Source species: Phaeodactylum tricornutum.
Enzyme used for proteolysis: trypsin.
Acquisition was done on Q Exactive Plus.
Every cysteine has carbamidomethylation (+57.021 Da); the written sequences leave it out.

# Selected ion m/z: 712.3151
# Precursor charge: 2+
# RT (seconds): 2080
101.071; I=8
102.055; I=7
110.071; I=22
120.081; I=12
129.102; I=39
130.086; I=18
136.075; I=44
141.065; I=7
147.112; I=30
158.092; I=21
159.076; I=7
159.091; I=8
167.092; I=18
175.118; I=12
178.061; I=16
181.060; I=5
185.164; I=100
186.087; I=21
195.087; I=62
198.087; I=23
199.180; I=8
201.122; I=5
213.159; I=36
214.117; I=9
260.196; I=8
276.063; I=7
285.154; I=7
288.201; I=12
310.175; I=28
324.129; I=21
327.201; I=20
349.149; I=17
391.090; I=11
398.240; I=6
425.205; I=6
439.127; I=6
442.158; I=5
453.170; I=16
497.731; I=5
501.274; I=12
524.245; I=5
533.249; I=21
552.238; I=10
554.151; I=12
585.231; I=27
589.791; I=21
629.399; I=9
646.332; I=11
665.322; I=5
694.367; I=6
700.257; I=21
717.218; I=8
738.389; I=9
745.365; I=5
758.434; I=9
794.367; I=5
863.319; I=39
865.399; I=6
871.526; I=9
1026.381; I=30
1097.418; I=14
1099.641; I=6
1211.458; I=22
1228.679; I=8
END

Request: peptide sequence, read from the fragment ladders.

The precursor is at m/z 712.3151, its charge is 2+, and its neutral mass is 1422.616 Da.

y-ion series, C-terminus onward, starting at 19.018 (water plus a proton):
y1 147.112: +128.094 = K
y2 310.175: +163.063 = Y
y3 425.205: +115.030 = D
y4 585.231: +160.026 = C(+57.02)
y5 700.257: +115.026 = D
y6 863.319: +163.062 = Y
y7 1026.381: +163.062 = Y
y8 1097.418: +71.037 = A
y9 1211.458: +114.040 = N
Remaining mass between the last y ion and MH+: 212.16 = possibly L/I + V

In the b series, reading runs from the N-terminus and begins at a proton (1.007):
b2 213.159: +212.152 = possibly L/I + V
b3 327.201: +114.042 = N
b4 398.240: +71.039 = A

These steps get as far as [212.152 Da]NAYYDCDYK, leaving the gaps open.

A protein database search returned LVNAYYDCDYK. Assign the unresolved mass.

The gap of 212.152 is LV, calculated 212.152.
Its calculated mass is 1422.613 Da, and the precursor gives 1422.616.

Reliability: 99%
Assignments: y(1)-H2O at 129.102, y(1)-NH3 at 130.086, Y immonium at 136.075, y(1) at 147.112, int. NA-CO at 158.092, a(2) at 185.164, int. NA at 186.087, b(2) at 213.159, int. VN at 214.117, int. DC at 276.063, int. VNA at 285.154, y(2) at 310.175, b(3) at 327.201, int. NAY at 349.149, int. DCD at 391.090, b(4) at 398.240, y(3) at 425.205, int. YDC at 439.127, int. YYD at 442.158, int. YDCD at 554.151, y(4) at 585.231, y(5) at 700.257, y(6) at 863.319, y(7) at 1026.381, y(8) at 1097.418, y(9) at 1211.458